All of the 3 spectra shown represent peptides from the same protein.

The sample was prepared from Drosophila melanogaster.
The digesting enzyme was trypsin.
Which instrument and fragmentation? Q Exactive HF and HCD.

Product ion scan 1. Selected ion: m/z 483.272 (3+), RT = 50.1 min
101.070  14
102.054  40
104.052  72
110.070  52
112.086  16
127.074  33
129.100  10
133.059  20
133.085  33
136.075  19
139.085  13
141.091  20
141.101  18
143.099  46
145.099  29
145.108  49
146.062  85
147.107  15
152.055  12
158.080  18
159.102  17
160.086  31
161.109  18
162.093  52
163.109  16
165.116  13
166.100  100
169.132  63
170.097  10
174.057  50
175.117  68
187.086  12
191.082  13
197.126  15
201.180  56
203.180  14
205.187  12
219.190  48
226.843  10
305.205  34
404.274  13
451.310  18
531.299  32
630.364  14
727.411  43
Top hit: (+42.01)-MDK(+304.21)PVVWAR (0.98)
Assigned peaks: 175.117 -> y1, 531.299 -> y4, 630.364 -> y5, 727.411 -> y6, 174.057 -> b1, 146.062 -> a1, 104.052 -> imm. M, 112.086 -> imm. R-NH3

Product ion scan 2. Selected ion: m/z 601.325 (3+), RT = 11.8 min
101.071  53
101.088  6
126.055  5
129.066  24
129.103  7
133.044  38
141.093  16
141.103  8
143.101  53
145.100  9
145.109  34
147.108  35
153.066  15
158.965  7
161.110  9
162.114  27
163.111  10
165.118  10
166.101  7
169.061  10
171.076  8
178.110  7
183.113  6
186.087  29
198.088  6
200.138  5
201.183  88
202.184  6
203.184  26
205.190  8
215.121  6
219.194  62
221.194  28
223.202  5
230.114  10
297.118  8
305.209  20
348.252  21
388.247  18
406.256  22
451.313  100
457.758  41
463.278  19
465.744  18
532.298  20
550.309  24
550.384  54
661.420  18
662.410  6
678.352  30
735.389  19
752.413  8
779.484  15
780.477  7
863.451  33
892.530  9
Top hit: (+304.21)-TGSQGQC(+57.02)TQVK(+304.21) (0.99)
Assigned peaks: 451.313 -> y1, 550.384 -> y2, 779.484 -> y4, 406.256 -> b1, 463.278 -> b2, 550.309 -> b3, 735.389 -> b5, 863.451 -> b6, 661.420 -> y3-NH3, 532.298 -> b3-H2O, 101.071 -> imm. Q, 305.209 -> tag ion

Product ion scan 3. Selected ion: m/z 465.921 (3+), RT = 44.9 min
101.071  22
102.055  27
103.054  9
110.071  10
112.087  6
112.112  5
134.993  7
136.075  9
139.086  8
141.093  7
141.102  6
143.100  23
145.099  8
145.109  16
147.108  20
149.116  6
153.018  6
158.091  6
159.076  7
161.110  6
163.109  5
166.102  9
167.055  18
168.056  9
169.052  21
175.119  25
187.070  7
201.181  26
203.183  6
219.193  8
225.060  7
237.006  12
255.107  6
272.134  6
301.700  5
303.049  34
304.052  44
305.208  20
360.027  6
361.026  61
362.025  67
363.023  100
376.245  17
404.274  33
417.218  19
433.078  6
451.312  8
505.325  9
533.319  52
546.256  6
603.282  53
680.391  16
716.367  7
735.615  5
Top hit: (+304.21)-VEFLGEQNR (0.99)
Assigned peaks: 175.119 -> y1, 417.218 -> y3, 546.256 -> y4, 603.282 -> y5, 716.367 -> y6, 404.274 -> b1, 533.319 -> b2, 680.391 -> b3, 158.091 -> y1-NH3, 272.134 -> y2-NH3, 505.325 -> a2, 101.071 -> imm. Q, 102.055 -> imm. E, 112.087 -> imm. R-NH3

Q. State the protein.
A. Small ribosomal subunit protein eS28 (RpS28b, Q9W334).

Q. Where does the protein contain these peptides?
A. MDKPVVWAR (1-9), TGSQGQCTQVK (17-27), VEFLGEQNR (28-36).

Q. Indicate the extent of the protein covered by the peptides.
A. 29 of 65 residues covered (45%).